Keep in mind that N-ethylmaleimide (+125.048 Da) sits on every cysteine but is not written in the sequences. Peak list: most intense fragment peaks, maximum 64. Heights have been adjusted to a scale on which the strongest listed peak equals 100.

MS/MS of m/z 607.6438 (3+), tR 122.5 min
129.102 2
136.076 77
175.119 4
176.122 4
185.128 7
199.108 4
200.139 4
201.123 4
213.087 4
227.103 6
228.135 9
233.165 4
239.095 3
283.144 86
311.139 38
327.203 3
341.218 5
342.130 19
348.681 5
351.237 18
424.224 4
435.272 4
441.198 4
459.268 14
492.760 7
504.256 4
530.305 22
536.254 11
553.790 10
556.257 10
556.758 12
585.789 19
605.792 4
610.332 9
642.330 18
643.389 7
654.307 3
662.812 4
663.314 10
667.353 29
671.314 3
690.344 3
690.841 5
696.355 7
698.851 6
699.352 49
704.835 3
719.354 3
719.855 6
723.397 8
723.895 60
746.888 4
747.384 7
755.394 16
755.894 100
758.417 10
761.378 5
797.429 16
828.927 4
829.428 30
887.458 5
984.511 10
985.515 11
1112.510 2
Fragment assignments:
- 185.128: y(1)
- 351.237: y(2)
- 176.122: y(2)^2+
- 696.355: y(5)
- 348.681: y(5)^2+
- 536.254: y(8)^2+
- 585.789: y(9)^2+
- 642.330: y(10)^2+
- 699.352: y(11)^2+
- 755.894: y(12)^2+
- 829.428: y(13)^2+
- 311.139: b(2)
- 424.224: b(3)
- 504.256: y(8)-CH4SO^2+
- 553.790: y(9)-CH4SO^2+
- 610.332: y(10)-CH4SO^2+
- 667.353: y(11)-CH4SO^2+
- 690.344: y(11)-H2O^2+
- 690.841: y(11)-NH3^2+
- 723.895: y(12)-CH4SO^2+
- 746.888: y(12)-H2O^2+
- 747.384: y(12)-NH3^2+
- 797.429: y(13)-CH4SO^2+
- 283.144: a(2)
- 200.139: internal LN-CO
- 228.135: internal LN
- 327.203: internal NLV
- 341.218: internal LNL
- 136.076: Y immonium
Best match: YFLNLVLM[Oxidation]DTEDR[Label:13C(6)15N(4)]R[Label:13C(6)15N(4)] [99%]
Molecular formula: C67[13C]12H125N13[15N]8O25S | Calculated mass: 1819.9042 Da | Mass error: +3.0 ppm | Share of listed intensity explained: 72% | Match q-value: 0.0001 | Source protein: Vacuolar protein sorting-associated protein 26 (Vps26, Q9W552) | Residues: 269-282 | Protein's organism: Drosophila melanogaster | Measured neutral mass: 1819.910 Da

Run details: The sample was prepared from Drosophila melanogaster. Experimental condition: strain: S2R+; material: cells; silac mix: Hakai knockdown (heavy) vs lacZ control knockdown (light), forward. Protease used: trypsin. The mass spectrometer used was Q Exactive Plus, with HCD as the fragmentation method.